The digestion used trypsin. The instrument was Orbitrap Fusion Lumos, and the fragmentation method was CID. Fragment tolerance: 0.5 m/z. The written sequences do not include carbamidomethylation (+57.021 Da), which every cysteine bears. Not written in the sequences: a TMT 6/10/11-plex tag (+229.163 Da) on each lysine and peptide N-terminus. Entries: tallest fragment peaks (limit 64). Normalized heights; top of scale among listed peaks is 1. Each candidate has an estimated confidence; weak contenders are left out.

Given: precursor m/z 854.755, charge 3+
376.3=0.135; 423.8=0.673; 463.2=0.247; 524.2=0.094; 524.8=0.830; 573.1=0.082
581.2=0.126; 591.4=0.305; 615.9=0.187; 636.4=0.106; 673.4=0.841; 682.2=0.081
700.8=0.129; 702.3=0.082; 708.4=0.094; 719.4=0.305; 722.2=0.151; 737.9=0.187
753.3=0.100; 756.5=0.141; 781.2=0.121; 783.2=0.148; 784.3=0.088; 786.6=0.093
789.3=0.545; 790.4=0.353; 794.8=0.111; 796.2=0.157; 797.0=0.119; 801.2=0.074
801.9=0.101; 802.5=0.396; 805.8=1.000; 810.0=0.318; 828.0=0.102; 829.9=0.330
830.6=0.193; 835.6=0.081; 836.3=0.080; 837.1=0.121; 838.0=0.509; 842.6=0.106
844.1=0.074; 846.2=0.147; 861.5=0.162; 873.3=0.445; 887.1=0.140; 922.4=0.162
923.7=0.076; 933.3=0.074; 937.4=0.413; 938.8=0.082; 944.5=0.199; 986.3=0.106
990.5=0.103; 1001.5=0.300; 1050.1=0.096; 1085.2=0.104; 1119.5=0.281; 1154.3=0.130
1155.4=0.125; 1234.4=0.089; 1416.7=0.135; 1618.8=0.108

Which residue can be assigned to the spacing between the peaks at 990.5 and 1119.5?
The observed gap, 129.0, agrees with the residue mass of glutamate (E), 129.0.

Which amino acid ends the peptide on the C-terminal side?
K (lysine).

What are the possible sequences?
SKGDSDIS[Phospho]DEEAAQQSK (99%)

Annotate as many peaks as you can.
376.3 is y1, 423.8 is b4++, 463.2 is y2, 524.8 is b6++, 581.2 is b7++, 591.4 is y3, 615.9 is b8-H3PO4++, 673.4 is b9-H3PO4++, 719.4 is y4, 722.2 is b9++, 737.9 is b10-H3PO4++, 790.4 is y5, 802.5 is b11-H3PO4++, 810.0 is y13-H3PO4++, 838.0 is b12-H3PO4++, 861.5 is y6, 873.3 is b13-H3PO4++, 887.1 is b12++, 922.4 is b13++, 933.3 is b5, 937.4 is b14-H3PO4++, 986.3 is b14++, 990.5 is y7, 1001.5 is b15-H3PO4++, 1085.2 is b16-H2O++, 1119.5 is y8, 1234.4 is y9, 1416.7 is y11-H3PO4, 1618.8 is y13-H3PO4

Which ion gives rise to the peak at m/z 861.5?
You are looking at y6 at m/z 861.5, which corresponds to the last 6 residues (AAQQSK), charge 1+.